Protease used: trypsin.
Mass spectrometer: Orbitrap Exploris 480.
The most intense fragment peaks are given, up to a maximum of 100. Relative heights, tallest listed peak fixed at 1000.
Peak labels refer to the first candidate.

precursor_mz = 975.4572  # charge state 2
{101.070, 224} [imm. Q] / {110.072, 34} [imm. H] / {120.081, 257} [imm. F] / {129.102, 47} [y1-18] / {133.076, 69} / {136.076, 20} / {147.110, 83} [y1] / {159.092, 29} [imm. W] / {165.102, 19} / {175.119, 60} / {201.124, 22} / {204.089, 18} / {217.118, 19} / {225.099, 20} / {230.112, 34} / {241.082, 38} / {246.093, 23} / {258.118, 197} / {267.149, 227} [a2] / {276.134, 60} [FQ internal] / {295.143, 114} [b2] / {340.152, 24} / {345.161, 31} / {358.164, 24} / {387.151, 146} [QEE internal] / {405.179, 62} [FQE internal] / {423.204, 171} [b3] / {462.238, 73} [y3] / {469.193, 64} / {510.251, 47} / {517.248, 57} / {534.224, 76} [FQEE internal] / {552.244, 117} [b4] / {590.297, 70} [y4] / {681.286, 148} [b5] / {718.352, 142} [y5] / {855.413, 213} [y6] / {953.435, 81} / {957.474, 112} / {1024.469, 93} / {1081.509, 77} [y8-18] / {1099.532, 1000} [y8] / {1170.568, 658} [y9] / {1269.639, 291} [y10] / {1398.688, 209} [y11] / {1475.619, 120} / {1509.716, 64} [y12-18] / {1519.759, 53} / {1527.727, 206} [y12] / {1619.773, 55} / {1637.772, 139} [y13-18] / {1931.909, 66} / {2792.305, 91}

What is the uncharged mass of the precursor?
In daltons, 1948.900, from (m/z − 1.00728) × 2.

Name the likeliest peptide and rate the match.
FFQEEVAPFHQQWEK
Probability correct: 90%

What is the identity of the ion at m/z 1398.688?
Assignment for m/z 1398.688: y11, i.e. the last 11 residues (EVAPFHQQWEK), charge 1+.

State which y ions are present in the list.
y1, y3, y4, y5, y6, y8, y9, y10, y11 and y12.